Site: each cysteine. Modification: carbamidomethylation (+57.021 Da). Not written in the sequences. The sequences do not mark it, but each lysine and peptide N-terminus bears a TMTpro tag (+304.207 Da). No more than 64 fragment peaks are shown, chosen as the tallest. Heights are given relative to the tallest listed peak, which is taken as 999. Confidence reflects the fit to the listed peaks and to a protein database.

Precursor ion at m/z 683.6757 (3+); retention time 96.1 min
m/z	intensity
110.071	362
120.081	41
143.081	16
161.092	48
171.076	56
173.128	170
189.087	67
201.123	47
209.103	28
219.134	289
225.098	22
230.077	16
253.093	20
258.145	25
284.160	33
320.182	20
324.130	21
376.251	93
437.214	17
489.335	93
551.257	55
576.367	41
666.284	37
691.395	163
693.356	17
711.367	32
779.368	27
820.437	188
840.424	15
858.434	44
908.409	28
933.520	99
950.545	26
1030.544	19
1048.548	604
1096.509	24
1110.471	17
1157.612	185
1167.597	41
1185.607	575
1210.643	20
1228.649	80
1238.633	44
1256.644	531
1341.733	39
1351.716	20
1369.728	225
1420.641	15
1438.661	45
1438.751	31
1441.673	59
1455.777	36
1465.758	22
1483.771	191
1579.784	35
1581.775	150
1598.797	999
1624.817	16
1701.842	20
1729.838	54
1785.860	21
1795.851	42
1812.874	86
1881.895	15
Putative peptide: AISDELDHALNDMTSI
Certainty: 0.99
Modifications: only the fixed ones; Formula: C80[13C]7H142N20[15N]2O32S; Theoretical neutral mass: 2048.0057 Da; Share of listed intensity explained: 86%; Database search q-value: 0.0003; Precursor neutral mass: 2048.005 Da; Residues whose order the peaks leave open: S15-I16
Fragment matches:
| m/z | ion |
|---|---|
| 110.071 | immonium H |
| 161.092 | int. TS-CO |
| 171.076 | int. TS-H2O |
| 189.087 | int. TS |
| 201.123 | y2-H2O |
| 209.103 | int. HA |
| 219.134 | y2 |
| 225.098 | int. DH-CO |
| 230.077 | int. ND |
| 253.093 | int. DH |
| 320.182 | y3 |
| 324.130 | int. DHA |
| 376.251 | b1 |
| 437.214 | int. LDHA |
| 489.335 | b2 |
| 576.367 | b3 |
| 691.395 | b4 |
| 820.437 | b5 |
| 933.520 | b6 |
| 1030.544 | b7-H2O |
| 1048.548 | b7 |
| 1157.612 | a8 |
| 1167.597 | b8-H2O |
| 1185.607 | b8 |
| 1228.649 | a9 |
| 1238.633 | b9-H2O |
| 1256.644 | b9 |
| 1341.733 | a10 |
| 1351.716 | b10-H2O |
| 1369.728 | b10 |
| 1455.777 | a11 |
| 1465.758 | b11-H2O |
| 1483.771 | b11 |
| 1581.775 | b12-NH3 |
| 1598.797 | b12 |
| 1701.842 | a13 |
| 1729.838 | b13 |
| 1812.874 | b14-H2O |

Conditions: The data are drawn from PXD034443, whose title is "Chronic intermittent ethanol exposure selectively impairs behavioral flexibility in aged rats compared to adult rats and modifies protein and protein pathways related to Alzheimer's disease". The sample was obtained from Rattus norvegicus. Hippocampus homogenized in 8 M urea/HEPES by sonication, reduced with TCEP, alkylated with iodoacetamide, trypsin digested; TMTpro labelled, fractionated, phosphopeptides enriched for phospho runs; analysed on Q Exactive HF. Sample details: material: hippocampus; time: aged (70 weeks old at start); tmt mix: ethanol gavage and water gavage rats; fraction: 15. Proteins were digested with trypsin. These spectra were measured on Q Exactive HF.